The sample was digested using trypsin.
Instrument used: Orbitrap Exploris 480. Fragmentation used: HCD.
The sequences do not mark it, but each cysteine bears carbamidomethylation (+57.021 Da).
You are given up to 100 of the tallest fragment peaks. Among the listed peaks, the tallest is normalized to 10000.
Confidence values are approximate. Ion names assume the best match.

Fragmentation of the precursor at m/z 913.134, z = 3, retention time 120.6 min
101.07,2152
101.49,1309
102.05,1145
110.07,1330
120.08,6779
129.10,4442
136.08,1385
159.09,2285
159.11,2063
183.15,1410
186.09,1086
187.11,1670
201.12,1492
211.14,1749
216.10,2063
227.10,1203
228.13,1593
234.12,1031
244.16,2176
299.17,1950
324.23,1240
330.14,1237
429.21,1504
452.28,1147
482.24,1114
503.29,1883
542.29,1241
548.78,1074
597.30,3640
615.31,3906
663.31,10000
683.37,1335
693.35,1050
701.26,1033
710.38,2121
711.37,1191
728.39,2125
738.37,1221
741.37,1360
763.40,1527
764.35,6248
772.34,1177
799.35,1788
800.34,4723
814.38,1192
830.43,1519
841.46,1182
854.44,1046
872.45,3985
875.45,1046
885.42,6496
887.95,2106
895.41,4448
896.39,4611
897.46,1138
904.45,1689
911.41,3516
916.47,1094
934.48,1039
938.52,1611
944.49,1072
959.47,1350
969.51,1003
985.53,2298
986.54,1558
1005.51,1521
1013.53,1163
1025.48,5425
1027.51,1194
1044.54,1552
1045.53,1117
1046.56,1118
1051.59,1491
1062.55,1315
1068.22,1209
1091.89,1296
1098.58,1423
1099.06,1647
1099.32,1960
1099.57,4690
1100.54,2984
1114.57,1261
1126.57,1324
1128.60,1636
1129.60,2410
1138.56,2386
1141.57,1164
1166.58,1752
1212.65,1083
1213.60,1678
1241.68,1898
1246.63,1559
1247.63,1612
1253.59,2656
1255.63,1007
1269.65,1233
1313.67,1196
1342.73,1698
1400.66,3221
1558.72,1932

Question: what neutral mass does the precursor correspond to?
With 1.00728 as the proton mass, (m/z − 1.00728) × 3 = 2736.380 Da.

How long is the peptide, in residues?
Its length is 24 residues.

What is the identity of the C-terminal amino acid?
That is aspartate (D).

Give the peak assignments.
663.31,y_5
764.35,y_6 +T
911.41,y_7 +F
1025.48,y_8 +N
1138.56,y_9 +L
1253.59,y_10 +D
1400.66,y_11 +F
1558.72,y_13 +SA
1005.51,y_17++
187.11,b_2 +SV
615.31,b_6
728.39,b_7 +L
938.52,b_9 +PL
597.30,b_6-H2O
710.38,b_7-H2O
711.37,b_7-NH3
159.11,a_2
324.23,int LPL
429.21,int VSQN
452.28,int PLLQ
101.07,imm Q
102.05,imm E
120.08,imm F

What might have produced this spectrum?
SVSQNVLPLLQSAFDLNFTPREFD (confident)

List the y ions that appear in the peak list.
y5, y6, y7, y8, y9, y10, y11, y13 and y17.